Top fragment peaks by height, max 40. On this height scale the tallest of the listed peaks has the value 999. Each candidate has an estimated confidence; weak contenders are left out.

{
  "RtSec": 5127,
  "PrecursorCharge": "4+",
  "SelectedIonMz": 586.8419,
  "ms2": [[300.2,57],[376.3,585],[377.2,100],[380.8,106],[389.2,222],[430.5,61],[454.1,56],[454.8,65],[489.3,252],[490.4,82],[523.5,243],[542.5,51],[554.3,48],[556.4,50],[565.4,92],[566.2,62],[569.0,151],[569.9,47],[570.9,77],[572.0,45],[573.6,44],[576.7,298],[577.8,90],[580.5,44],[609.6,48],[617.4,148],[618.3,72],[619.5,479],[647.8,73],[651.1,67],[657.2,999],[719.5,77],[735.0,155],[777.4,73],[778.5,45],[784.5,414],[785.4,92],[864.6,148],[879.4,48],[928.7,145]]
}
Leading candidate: LHSLVK(+229.16)PSVDYVC(+57.02)QLK(+229.16) (prob. 0.90)
Intensity explained: 75% | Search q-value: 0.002 | Protein match: Glutathione S-transferase LANCL1 (LANCL1, O43813) | Species: Homo sapiens | Measured neutral mass: 2343.338 Da
Interpreted peaks: 376.3 -> y1; 377.2 -> y1 iso1; 389.2 -> y4(2+); 489.3 -> y2; 490.4 -> y2 iso1; 523.5 -> b12(3+); 576.7 -> b13(3+); 617.4 -> y3; 618.3 -> y3 iso1; 619.5 -> b14(3+); 657.2 -> b15(3+); 719.5 -> y10(2+); 735.0 -> b11(2+); 777.4 -> y4; 778.5 -> y4 iso1; 784.5 -> b12(2+); 864.6 -> b13(2+); 928.7 -> b14(2+)

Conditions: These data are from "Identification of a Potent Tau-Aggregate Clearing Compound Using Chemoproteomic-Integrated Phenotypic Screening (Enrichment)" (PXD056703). The sample is from Homo sapiens. The sample: strain: SH-SY5Y; material: cell lysate; extract: streptavidin enrichment of probe-labelled proteins. Peptides were generated by digestion with trypsin. The instrument was Orbitrap Fusion Lumos, and the fragmentation method was CID. Low-resolution MS/MS; allow 0.5 m/z on fragment masses.